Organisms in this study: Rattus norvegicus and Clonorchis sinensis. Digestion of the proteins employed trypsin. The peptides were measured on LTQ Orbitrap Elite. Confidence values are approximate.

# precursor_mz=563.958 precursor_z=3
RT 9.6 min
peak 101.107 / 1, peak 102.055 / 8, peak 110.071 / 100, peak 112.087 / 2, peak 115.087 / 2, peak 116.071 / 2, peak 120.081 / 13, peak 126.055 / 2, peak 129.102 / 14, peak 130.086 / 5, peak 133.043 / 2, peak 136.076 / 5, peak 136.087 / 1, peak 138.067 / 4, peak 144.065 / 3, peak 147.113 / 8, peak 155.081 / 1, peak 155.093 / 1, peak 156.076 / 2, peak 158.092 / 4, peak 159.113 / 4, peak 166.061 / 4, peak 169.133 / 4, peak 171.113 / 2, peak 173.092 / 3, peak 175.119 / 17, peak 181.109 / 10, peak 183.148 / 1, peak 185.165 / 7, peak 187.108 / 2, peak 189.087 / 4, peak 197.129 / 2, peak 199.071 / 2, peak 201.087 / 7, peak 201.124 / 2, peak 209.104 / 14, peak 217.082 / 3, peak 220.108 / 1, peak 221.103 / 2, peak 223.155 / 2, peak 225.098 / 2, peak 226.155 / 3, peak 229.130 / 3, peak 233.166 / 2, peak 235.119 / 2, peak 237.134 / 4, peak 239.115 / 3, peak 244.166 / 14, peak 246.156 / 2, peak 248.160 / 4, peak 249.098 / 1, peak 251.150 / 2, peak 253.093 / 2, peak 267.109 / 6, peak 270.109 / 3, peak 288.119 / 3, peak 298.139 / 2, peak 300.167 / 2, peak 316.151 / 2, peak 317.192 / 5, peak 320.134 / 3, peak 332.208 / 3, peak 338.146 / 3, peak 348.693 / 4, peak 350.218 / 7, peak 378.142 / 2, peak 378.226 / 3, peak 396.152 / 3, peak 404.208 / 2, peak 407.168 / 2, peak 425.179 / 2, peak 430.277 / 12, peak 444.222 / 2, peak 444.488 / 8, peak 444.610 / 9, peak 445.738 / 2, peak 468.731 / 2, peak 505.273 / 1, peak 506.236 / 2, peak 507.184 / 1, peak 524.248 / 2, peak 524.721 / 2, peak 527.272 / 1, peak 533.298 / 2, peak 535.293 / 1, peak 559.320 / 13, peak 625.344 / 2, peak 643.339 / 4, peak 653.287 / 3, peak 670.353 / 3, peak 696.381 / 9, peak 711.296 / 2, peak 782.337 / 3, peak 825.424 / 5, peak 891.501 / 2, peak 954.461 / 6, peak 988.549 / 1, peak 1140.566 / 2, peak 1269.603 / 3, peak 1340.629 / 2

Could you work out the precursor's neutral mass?
Computed: 1688.852 Da. Method: (m/z − 1.00728) × 3.

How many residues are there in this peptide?
Its length is 15 residues.

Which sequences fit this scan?
LVHAESVEEHELAAR 0.99

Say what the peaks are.
y1 = 175.12, y2 = 246.16, y3 = 317.19, y4 = 430.28, y5 = 559.32, y6 = 696.38, y6²⁺ = 348.69, y7 = 825.42, y8 = 954.46, y9²⁺ = 527.27, y10 = 1140.57, y11 = 1269.60, y12 = 1340.63, b3 = 350.22, y1-NH3 = 158.09, y2-NH3 = 229.13, y3-NH3 = 300.17, y7-H2O²⁺ = 404.21, y8-H2O²⁺ = 468.73, b3-H2O = 332.21, a2 = 185.17, int(SV-CO) = 159.11, int(AE-CO) = 173.09, int(HA-CO) = 181.11, int(SV) = 187.11, int(ES-CO) = 189.09, int(ES-H2O) = 199.07, int(AE) = 201.09, int(HA) = 209.10, int(ES) = 217.08, int(VH) = 237.13, int(EH-CO) = 239.12, int(EH-H2O) = 249.10, int(EH) = 267.11, int(AES-H2O) = 270.11, int(AES) = 288.12, int(ESV-H2O) = 298.14, int(ESV) = 316.15, int(HAE-H2O) = 320.13, int(HAE) = 338.15, int(EEH-H2O) = 378.14, int(EEH) = 396.15, int(HAES) = 425.18, immonium E = 102.06, immonium H = 110.07, immonium R-NH3 = 112.09

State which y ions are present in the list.
y1, y2, y3, y4, y5, y6, y7, y8, y9, y10, y11 and y12.